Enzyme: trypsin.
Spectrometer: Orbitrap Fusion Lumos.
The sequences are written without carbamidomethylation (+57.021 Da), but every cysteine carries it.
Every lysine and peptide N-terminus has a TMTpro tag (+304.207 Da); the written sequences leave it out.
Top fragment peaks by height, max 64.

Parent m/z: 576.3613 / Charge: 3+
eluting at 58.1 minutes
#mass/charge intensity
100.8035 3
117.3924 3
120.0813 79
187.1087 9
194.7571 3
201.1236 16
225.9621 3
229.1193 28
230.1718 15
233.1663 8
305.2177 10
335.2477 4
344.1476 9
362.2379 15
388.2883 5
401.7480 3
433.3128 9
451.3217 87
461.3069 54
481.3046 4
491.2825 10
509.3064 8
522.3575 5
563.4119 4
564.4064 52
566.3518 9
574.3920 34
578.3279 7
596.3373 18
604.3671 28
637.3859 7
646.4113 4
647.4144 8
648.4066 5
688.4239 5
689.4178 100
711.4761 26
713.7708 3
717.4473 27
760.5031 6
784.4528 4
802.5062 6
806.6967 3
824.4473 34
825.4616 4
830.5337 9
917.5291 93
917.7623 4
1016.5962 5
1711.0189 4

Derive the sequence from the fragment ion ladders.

The precursor ion at m/z 576.3613 carries charge 3+, so its neutral mass is 1726.062 Da.

Start at 19.018 (water plus a proton) and follow the y series from the C-terminus:
y1 451.3217: +432.3039 = K(+304.21)
y2 564.4064: +113.0847 = L/I
y3 711.4761: +147.0697 = F
MH+ minus the last y ion: 1015.59 = a stretch that the mass alone does not identify

b ions in order from the N-terminus, measured from a proton (1.007):
b1 362.2379: +361.2306 = G with the terminal +304.21
b2 461.3069: +99.0690 = V
b3 574.3920: +113.0851 = L/I
b4 689.4178: +115.0258 = D
b5 802.5062: +113.0884 = L/I
b6 917.5291: +115.0229 = D
b7 1016.5962: +99.0671 = V
How far from the last b ion to MH+ minus water? 692.46 = a stretch that the mass alone does not identify

Matched to GVIDLDVFLK, 1726.053 Da calc. These steps cannot tell L from I.

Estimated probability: 99%
Annotation: immonium F at 120.0813, internal-ID-CO at 201.1236, internal-ID at 229.1193, tag ion at 305.2177, internal-DLD at 344.1476, b1 at 362.2379, a2 at 433.3128, y1 at 451.3217, b2 at 461.3069, y2 at 564.4064, b3 at 574.3920, b4 at 689.4178, y3 at 711.4761, b5 at 802.5062, b6 at 917.5291, b7 at 1016.5962